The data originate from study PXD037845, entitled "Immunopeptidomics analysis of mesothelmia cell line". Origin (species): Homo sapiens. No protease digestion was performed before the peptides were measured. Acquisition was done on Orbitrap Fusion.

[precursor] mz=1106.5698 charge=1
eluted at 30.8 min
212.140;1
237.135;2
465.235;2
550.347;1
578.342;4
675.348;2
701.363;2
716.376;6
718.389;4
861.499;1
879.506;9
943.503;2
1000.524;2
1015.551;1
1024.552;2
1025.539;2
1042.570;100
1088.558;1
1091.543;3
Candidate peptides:
1. VAAM[Oxidation]PRPVSY (about even)
Precursor neutral mass: 1105.563 Da
Peaks accounted for: 1042.570 precursor-CH4SO, 718.389 y6, 578.342 b6-CH4SO, 465.235 y4, 701.363 y6-NH3, 943.503 y9-CH4SO, 861.499 b9-CH4SO, 1088.558 precursor-H2O